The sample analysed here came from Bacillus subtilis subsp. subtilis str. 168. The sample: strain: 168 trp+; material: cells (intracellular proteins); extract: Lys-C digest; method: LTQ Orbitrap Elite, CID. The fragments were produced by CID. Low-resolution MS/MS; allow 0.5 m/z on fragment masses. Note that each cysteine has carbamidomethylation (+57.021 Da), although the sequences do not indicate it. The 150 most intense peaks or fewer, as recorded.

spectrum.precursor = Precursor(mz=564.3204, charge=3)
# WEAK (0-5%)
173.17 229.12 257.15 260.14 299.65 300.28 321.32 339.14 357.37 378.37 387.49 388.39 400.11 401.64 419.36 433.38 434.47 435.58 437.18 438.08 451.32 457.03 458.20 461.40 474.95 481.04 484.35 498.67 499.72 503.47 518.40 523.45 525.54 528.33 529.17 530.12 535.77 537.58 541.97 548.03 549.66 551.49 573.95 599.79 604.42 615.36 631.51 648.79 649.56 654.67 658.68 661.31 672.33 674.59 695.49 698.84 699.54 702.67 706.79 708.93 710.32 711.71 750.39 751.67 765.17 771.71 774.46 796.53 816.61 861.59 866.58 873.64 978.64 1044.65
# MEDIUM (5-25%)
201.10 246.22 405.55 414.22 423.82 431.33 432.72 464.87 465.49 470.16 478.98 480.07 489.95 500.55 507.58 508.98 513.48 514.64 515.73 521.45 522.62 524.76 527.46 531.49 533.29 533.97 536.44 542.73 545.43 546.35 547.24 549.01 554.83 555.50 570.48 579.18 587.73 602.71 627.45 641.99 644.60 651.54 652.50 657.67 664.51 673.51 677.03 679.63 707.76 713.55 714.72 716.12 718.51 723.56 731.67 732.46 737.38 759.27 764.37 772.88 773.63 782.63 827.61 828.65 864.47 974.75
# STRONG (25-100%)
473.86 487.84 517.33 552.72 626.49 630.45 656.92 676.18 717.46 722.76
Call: IRSIGVSNFSLEQLK
Confidence: high
Mods: none; Formula: C75H127N21O23; Calculated mass: 1689.9414 Da; Bond coverage: 9 of 14; Protein match: Aldo-keto reductase IolS (iolS, P46336); Position in protein: 149-163; Taxon: Bacillus subtilis; Observed mass: 1689.939 Da; Stretches of unproven order: I1-G5, Q13-L14
Interpreted peaks: 388.39 y3 | 432.72 y7++ | 478.98 b9-H2O++ | 487.84 b9++ | 489.95 y8++ | 517.33 y4 | 518.40 y4 isotope | 527.46 b5 | 531.49 b10++ | 533.29 y9++ | 626.49 b6 | 627.45 b6 isotope | 630.45 y5 | 631.51 y5 isotope | 713.55 b7 | 717.46 y6 | 718.51 y6 isotope | 772.88 b14++ | 827.61 b8 | 828.65 b8 isotope | 864.47 y7 | 978.64 y8